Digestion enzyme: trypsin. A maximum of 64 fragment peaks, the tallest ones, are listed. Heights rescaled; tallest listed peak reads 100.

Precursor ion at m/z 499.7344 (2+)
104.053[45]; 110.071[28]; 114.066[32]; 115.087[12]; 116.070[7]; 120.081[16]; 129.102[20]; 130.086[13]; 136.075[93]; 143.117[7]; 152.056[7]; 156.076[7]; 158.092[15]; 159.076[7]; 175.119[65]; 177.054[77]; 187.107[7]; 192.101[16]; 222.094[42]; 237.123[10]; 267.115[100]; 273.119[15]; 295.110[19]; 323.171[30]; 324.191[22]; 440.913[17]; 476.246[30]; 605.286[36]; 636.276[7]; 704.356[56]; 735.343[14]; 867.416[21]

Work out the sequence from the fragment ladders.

The precursor ion (m/z 499.7344, charge 2+) has a neutral mass of 997.454 Da.

y fragments, read from the C-terminus, starting with one water and one proton (19.018):
y1 175.119: +156.101 = R
y 476.246: +301.127 = an unassigned stretch
y 605.286: +129.040 = E
y 704.356: +99.070 = V
y 867.416: +163.060 = Y
From: last y ion; to: whole peptide (MH+); difference: 131.05 = M

Together the steps give MYVE[gap 301.127]R, with each open stretch written as its mass.

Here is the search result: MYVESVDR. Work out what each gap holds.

- SVD: calculated 301.127, observed 301.127
Peptide mass: 997.454 Da (calculated).

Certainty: 99%
Matched peaks:
immonium M: 104.053
immonium Y: 136.075
y1-NH3: 158.092
y1: 175.119
internal SV: 187.107
a2: 267.115
y2-NH3: 273.119
b2: 295.110
y4: 476.246
y5: 605.286
y6: 704.356
y7: 867.416